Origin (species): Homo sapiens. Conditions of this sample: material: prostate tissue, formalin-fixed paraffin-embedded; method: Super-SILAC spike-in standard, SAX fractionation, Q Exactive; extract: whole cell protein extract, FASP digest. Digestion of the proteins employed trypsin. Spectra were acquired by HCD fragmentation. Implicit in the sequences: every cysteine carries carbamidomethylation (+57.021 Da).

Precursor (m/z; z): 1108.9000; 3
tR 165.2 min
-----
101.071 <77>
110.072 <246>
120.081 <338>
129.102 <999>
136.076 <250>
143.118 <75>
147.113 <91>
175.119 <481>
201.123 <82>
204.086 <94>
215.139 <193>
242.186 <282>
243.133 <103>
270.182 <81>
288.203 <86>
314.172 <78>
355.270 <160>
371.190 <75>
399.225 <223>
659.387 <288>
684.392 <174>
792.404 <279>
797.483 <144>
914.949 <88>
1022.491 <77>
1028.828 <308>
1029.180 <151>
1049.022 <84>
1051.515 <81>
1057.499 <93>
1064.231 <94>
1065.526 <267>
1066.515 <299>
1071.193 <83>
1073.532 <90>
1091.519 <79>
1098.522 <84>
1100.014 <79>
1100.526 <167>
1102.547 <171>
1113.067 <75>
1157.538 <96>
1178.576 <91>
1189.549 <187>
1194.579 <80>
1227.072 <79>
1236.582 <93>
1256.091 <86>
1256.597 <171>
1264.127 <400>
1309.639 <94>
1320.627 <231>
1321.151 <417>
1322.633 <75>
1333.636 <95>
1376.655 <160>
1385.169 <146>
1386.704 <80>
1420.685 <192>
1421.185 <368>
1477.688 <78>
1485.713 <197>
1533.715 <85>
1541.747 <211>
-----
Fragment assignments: y1 (175.119); y5 (659.387); y8 (1066.515); y12^2+ (792.404); y17^2+ (1049.022); y18^2+ (1113.067); y19^2+ (1178.576); y22^2+ (1321.151); y24^2+ (1421.185); y25^2+ (1485.713); b2 (242.186); b3 (355.270); b6 (684.392); b7 (797.483); b23^2+ (1333.636); y21-NH3^2+ (1256.091); y23-H2O^2+ (1376.655); internal LE-CO (215.139); internal LE (243.133); internal GLV (270.182); internal LEA (314.172); internal AELG (371.190); internal GLVE (399.225); immonium Q (101.071); immonium F (120.081); immonium Y (136.076); y21-NH3^2+ M+1 (1256.597)
Call: LKLEAELGN(deam)MQGLVEDFKNKYEDEINKR
P(correct): 0.50
Close rivals: LKLEAELGNMQGLVEDFKNKYEDEINKR via the M+1 peak, probability 0.35; something unlisted, probability 0.15
Deamidation and a 13C precursor both add about 1 Da.
Protein match: Keratin, type II cytoskeletal 8 (KRT8, P05787)
Precursor neutral mass: 3323.678 Da